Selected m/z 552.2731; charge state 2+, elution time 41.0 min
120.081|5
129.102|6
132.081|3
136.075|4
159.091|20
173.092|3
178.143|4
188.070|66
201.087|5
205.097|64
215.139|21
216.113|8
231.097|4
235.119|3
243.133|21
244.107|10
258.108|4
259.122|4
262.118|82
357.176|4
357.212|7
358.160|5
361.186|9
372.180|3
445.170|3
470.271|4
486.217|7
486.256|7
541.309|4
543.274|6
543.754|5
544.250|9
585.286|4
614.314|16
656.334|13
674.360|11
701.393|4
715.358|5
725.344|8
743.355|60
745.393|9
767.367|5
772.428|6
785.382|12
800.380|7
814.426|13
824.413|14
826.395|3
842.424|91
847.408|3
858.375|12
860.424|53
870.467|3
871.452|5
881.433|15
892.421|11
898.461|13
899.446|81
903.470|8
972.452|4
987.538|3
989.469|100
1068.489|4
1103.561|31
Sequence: KEVEGAEVGW [near certain]
Formula: C49H74N12O17
Calculated mass: 1102.5295 Da
Intensity explained: 52%
Bond coverage: 7 of 9
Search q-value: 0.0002
Organism: Homo sapiens
Observed mass: 1102.532 Da
Order not fixed by the main ion series: K1-V3
Interpreted peaks:
Imm-W 159.091
AE-28 internal 173.092
AE internal 201.087
y1 205.097
y2-18 244.107
EGA internal 258.108
y2 262.118
VEGA internal 357.176
b3 357.212
EVE internal 358.160
y3 361.186
b7(2+) 372.180
b4 486.256
b5 543.274
parent-17(2+) 543.754
b6 614.314
a7 715.358
b7-18 725.344
b7 743.355
a8 814.426
b8-18 824.413
b8 842.424
a9 871.452
b9-18 881.433
b9 899.446

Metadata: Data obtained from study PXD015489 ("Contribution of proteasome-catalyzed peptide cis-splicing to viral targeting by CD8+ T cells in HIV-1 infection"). Sample from Homo sapiens. Sample details: strain: C8166; material: T cell line cells; treatment: HIV-1 IIIB infection; extract: HLA class I-bound peptides (W6/32 immunoprecipitation). The peptides were measured without protease digestion. Data acquired on Orbitrap Fusion Lumos.